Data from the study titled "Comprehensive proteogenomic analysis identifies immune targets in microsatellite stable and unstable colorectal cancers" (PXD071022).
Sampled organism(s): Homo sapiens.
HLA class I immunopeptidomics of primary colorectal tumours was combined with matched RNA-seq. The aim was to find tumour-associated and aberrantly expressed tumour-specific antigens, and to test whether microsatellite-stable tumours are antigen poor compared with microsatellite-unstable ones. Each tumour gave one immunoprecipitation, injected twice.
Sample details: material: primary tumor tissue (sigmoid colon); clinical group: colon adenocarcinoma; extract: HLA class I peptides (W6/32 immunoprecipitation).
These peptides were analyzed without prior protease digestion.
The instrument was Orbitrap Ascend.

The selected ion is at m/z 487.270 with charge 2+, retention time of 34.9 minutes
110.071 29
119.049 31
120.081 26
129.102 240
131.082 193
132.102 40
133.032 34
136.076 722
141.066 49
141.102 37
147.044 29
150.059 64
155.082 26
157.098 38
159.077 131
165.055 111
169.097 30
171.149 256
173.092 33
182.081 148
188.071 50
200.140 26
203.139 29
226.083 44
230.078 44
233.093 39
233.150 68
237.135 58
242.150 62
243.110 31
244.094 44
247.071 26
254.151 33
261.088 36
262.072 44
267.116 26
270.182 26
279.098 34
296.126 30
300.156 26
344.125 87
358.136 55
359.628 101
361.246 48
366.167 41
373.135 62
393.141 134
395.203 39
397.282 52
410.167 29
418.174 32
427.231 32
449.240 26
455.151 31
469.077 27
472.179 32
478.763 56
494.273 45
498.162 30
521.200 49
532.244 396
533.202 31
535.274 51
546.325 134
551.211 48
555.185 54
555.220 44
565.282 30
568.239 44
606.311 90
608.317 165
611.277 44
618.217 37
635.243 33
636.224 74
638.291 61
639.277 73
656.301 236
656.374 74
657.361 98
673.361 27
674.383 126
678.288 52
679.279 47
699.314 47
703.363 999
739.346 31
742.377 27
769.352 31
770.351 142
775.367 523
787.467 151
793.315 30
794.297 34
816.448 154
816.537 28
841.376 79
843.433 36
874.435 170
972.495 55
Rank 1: GEIQNAKTL
Confidence in the match: 90%
Theoretical neutral mass: 972.5240 Da; Share of listed intensity explained: 10%; Bonds covered: 6 of 8; Protein match: Probable E3 ubiquitin-protein ligase DTX3 (DTX3, Q8N9I9); Location: 169-177; Taxon: Homo sapiens; Neutral mass: 972.525 Da
Ion assignments: 132.10: y1; 233.15: y2; 361.25: y3; 546.33: y5; 674.38: y6; 787.47: y7; 300.16: b3; 656.37: y6-H2O; 657.36: y6-NH3; 159.08: a2
Looks chimeric with: GVLPASEATK (2+), giving 157.10: b2; 270.18: b3; 535.27: y5; 606.31: y6; 703.36: y7; 816.45: y8